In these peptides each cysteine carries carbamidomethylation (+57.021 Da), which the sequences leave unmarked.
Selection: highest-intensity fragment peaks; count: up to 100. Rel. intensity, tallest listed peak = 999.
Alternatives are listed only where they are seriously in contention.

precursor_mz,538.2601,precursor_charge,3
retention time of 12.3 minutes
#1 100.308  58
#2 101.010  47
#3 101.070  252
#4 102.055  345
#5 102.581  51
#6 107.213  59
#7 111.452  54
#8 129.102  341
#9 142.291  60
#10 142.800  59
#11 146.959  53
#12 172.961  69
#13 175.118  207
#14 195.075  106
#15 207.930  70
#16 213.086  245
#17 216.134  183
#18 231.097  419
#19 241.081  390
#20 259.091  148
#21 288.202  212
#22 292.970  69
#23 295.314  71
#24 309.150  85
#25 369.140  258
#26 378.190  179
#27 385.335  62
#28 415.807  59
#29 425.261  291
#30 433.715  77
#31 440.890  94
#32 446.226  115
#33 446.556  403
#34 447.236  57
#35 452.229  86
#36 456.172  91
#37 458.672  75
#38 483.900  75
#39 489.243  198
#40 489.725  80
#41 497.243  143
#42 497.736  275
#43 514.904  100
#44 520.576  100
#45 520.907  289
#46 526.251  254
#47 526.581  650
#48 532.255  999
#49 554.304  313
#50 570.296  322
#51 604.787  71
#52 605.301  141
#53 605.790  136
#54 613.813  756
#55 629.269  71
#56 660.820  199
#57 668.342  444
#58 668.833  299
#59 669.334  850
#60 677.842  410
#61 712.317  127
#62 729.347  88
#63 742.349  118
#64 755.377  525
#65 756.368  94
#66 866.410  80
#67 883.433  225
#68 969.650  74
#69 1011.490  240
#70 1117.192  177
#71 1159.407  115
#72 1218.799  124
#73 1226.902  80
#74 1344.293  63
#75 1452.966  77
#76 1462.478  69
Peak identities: y1 +R at 175.118, y2 +L at 288.202, y3 +H at 425.261, y4 +E at 554.304, y5 +N at 668.342, y6 +S at 755.377, y6^2 at 378.190, y7 +Q at 883.433, y8 +Q at 1011.490, y9^2 +K at 570.296, y10^2 +S at 613.813, y11^2 +Q at 677.842, y11^3 at 452.229, b2 +EE at 259.091, y7-NH3 at 866.410, y8-H2O^2 at 497.243, y8-NH3^2 at 497.736, y10-NH3^2 at 605.301, y11-H2O^2 at 668.833, y11-NH3^2 at 669.334, b2-H2O at 241.081, b3-H2O at 369.140, b4-H2O at 456.172, b6-H2O at 712.317, a1 at 102.055, a2 at 231.097, precursor-H2O^3 at 532.255, internal SK at 216.134, imm. Q at 101.070
Proposed peptides:
  EEQSKQQSNEHLR (prob. 99%)
Formula: C64H105N23O26 | Theoretical neutral mass: 1611.7601 Da | Intensity explained: 62% | Bond coverage: 11 of 12 | Species: Homo sapiens | Observed mass: 1611.758 Da

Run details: Sample origin: Homo sapiens. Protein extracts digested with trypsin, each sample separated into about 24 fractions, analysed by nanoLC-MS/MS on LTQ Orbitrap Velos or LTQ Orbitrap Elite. Peptide fragmentation: HCD.